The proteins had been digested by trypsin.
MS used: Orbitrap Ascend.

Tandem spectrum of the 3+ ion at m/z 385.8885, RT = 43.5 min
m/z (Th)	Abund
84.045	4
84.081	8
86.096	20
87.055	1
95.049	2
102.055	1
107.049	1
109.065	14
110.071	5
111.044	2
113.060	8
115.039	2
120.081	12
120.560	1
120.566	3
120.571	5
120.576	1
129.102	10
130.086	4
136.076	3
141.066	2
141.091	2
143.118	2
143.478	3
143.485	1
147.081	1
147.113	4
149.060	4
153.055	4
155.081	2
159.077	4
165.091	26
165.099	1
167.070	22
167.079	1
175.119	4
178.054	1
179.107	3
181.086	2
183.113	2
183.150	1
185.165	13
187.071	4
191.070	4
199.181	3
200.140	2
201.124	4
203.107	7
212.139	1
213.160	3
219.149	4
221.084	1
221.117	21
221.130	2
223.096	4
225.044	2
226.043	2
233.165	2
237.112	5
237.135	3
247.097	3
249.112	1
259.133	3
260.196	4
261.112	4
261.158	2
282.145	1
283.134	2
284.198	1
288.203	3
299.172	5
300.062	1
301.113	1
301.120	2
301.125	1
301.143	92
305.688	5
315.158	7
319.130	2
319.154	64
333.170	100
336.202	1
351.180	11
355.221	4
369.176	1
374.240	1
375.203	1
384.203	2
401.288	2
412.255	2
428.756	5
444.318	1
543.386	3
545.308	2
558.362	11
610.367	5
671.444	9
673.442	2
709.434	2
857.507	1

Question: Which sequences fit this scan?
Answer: {"EGLFVHVLNK": 0.99}

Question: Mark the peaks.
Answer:
  86.096 L/I immonium
  120.081 F immonium
  129.102 y1-H2O
  84.081 K-NH3 immonium
  305.688 y5^2
  610.367 y5
  110.071 H immonium
  428.756 y7^2
  147.113 y1
  355.221 y6^2
  130.086 y1-NH3
  187.071 b2
  84.045 E-H2O immonium
  159.077 a2
  384.203 internal FVH
  709.434 y6
  261.158 y2
  374.240 y3
  87.055 N immonium
  282.145 b3-H2O
  102.055 a1
  336.202 internal VHV

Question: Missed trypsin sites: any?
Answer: Zero.

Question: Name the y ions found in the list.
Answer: y1, y2, y3, y5, y6 and y7.

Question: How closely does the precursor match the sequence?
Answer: The deviation from the calculated m/z of 385.8889 is -1.0 ppm.

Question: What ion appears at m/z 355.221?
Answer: Peak m/z 355.221 -> y6^2: the last 6 residues (VHVLNK), charge 2+.